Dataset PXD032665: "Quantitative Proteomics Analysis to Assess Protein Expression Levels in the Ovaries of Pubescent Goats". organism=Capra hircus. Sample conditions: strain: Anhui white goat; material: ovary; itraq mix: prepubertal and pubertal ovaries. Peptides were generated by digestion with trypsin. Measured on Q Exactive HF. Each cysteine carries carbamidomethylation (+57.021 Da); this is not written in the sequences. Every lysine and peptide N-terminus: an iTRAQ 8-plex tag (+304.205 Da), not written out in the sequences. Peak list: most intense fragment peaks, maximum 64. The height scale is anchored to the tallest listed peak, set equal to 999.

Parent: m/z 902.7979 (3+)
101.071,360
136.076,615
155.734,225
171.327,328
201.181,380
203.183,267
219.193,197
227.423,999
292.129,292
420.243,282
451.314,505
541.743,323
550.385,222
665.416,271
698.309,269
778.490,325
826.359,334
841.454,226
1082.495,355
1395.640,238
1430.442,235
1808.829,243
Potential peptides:
* DMM[+15.9949]QQQLAEYQELLDVK - tentative
* DM[+15.9949]MQQQLAEYQELLDVK - tentative
Neutral mass: 2705.372 Da
Peak assignments (best match): 101.07 [immonium Q], 136.08 [immonium Y], 292.13 [internal YQ], 420.24 [b_1], 451.31 [y_1], 550.39 [y_2], 665.42 [y_3], 698.31 [b_3], 778.49 [y_4], 826.36 [b_4], 1082.50 [b_6], 1395.64 [b_9]